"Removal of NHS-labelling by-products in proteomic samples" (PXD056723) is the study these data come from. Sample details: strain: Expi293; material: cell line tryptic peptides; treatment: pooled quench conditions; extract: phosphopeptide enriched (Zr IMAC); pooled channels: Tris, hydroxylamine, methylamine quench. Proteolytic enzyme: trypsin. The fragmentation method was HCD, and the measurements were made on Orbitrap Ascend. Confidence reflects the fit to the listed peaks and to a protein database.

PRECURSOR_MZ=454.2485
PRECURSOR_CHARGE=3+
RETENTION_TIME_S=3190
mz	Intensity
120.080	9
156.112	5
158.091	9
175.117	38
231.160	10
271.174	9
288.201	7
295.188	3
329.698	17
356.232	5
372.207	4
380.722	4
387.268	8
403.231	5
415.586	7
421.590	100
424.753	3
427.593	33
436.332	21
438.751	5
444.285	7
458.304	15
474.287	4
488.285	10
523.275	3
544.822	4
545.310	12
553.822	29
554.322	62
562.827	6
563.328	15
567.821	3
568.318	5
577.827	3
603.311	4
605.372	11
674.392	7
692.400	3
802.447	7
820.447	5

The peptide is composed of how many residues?
The peptide has 8 residues.

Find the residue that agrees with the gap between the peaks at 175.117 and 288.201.
Between the peaks lies a gap of 113.084, matching leucine or isoleucine (L/I), for which the residue mass is 113.084.

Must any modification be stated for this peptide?
Yes. On the peptide: a TMTpro tag on the N-terminus and phosphorylation on S3.

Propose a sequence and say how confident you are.
[+304.2071]-RQS[+79.9663]FAVLR
Estimated confidence: almost certain, 99%
Next best: none

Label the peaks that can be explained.
120.080 -> immonium F, 158.091 -> y1-NH3, 175.117 -> y1, 231.160 -> b1²⁺, 271.174 -> y2-NH3, 288.201 -> y2, 295.188 -> b2²⁺, 329.698 -> b3-H3PO4²⁺, 387.268 -> y3, 403.231 -> b4-H3PO4²⁺, 421.590 -> parent-H3PO4³⁺, 438.751 -> b5-H3PO4²⁺, 458.304 -> y4, 488.285 -> b6-H3PO4²⁺, 544.822 -> b7-H3PO4²⁺, 605.372 -> y5, 674.392 -> y6-H3PO4, 802.447 -> y7-H3PO4